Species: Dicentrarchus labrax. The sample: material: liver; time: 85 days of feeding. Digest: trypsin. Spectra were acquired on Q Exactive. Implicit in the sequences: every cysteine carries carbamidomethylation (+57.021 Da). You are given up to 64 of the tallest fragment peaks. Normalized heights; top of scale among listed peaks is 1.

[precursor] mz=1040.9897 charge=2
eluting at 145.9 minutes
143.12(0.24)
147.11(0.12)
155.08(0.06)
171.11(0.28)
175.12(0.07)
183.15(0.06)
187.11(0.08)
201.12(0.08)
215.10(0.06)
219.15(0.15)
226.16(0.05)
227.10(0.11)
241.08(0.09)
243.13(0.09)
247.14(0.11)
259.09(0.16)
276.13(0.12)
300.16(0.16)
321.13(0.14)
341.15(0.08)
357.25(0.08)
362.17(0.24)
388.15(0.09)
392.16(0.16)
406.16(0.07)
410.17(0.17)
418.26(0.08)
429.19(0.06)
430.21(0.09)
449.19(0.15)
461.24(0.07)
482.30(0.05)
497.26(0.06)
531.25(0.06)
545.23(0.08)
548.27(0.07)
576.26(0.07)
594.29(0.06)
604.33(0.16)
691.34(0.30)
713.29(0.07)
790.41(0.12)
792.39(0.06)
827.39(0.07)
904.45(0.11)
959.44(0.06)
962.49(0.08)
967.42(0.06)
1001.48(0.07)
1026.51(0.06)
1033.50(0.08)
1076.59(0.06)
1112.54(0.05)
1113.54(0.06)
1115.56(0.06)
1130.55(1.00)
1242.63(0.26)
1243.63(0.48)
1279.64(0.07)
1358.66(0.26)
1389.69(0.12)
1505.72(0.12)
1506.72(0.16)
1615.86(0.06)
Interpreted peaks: 143.12 a2; 147.11 y1; 171.11 b2; 201.12 int TV; 227.10 int PE; 241.08 int EE-H2O; 243.13 int LE; 259.09 int EE; 300.16 b3; 341.15 int PEN; 388.15 int EEF-H2O; 406.16 int EEF; 410.17 int FFD; 418.26 y4; 429.19 b4; 548.27 a5; 576.26 b5; 604.33 y6; 713.29 int PENWGE; 790.41 y7; 904.45 y8; 1033.50 y9; 1112.54 y10-H2O; 1113.54 y10-H2O+i; 1130.55 y10; 1243.63 y11; 1358.66 y12; 1505.72 y13; 1506.72 y13+i
ID: GLEEFFDLPENWGEATVK
P(correct): 90%
Modifications: none
Molecular formula: C96H137N21O31
Theoretical neutral mass: 2079.9789 Da
Precursor mass error: -6.8 ppm
Intensity explained: 58%
Protein: Large ribosomal subunit protein uL29m (A0A8C4IYB7)
Protein positions: 85-102
Species: Dicentrarchus labrax